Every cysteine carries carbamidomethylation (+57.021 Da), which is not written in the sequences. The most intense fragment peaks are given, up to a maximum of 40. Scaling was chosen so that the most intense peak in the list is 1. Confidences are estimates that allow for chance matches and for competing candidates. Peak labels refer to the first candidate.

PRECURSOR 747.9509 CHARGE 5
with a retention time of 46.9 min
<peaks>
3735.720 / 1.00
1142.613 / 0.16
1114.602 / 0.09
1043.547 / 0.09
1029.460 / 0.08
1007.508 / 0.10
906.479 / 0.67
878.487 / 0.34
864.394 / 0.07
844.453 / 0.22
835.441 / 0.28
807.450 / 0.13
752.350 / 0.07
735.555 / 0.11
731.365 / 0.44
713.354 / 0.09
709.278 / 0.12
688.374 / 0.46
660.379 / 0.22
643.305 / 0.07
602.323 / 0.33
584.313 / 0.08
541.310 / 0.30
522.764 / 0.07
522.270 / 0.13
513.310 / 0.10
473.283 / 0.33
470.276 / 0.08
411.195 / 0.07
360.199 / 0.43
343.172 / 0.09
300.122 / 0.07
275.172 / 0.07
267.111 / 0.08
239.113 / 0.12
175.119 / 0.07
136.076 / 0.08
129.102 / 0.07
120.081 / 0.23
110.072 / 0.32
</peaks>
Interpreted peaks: 175.119 [y1 +R], 360.199 [y4 +GGA], 473.283 [y5 +I], 602.323 [y6 +E], 731.365 [y7 +E], 844.453 [y8 +I], 1007.508 [y9 +Y], 343.172 [y4-17], 584.313 [y6-18], 713.354 [y7-18], 1029.460 [y18-18^2+], 300.122 [b3-18], 3735.720 [precursor], 110.072 [Imm-H], 120.081 [Imm-F], 136.076 [Imm-Y]
Proposed peptide: TTDDGKREIAAFFAHVTHETGHM[Oxidation]CYIEEIGGAR (prob. 0.60)
Observed mass: 3734.718 Da

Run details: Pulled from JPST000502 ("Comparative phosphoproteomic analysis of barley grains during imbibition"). Experimental condition: organism: Hordeum vulgare; strain: Golden Promise; material: embryo; extract: phosphopeptide enrichment (HAMMOC, titania). Proteolytic enzyme: trypsin. MS instrument: TripleTOF 5600.